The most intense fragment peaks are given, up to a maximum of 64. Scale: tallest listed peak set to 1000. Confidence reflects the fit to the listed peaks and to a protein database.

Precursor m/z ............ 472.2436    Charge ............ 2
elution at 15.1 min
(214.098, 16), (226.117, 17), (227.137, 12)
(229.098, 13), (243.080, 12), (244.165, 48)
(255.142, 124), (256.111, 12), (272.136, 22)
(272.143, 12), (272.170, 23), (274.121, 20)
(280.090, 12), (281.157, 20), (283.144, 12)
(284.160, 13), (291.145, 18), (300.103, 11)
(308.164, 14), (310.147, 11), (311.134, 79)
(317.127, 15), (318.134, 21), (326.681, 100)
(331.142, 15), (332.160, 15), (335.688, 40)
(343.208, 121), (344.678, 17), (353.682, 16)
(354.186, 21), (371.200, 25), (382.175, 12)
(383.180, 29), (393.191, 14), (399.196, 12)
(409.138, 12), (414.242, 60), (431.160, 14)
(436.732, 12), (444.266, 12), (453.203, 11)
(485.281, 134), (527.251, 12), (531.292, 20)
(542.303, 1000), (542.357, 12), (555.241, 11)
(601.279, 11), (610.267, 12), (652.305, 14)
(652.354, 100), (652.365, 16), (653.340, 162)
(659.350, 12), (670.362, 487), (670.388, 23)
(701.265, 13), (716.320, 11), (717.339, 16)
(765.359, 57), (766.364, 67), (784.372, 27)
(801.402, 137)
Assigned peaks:
- y2+, 272.170
- y3+, 343.208
- y4+, 414.242
- y5+, 485.281
- y6+, 542.303
- y7+, 670.362
- y7++, 335.688
- y8+, 801.402
- b3+, 274.121
- b7+, 601.279
- y2-NH3+, 255.142
- y7-NH3+, 653.340
- y8-NH3+, 784.372
- b3-H2O+, 256.111
- int MQG, 317.127
- int AMQ, 331.142
Sequences that fit:
1) AAMQGAAAPR, 0.99
Chemical formula: C38H66N14O12S
Precursor error: +2.2 ppm
Share of listed intensity explained: 69%
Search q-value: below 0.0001
From protein: 2-hydroxychromene-2-carboxylate isomerase (CCNA_01229, A0A0H3C6V0)
Organism: Caulobacter vibrioides
Residues the ladder does not order: P9-R10

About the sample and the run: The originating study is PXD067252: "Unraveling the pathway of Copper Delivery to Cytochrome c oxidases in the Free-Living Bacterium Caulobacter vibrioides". Species: Caulobacter vibrioides NA1000. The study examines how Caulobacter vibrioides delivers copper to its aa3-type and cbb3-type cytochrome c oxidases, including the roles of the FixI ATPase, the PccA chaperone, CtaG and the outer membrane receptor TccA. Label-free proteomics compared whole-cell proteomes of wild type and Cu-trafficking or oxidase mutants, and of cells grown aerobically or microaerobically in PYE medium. Recorded for this sample: strain: NA1000; material: whole cells. For digestion, trypsin was used. The spectra were recorded on timsTOF Pro.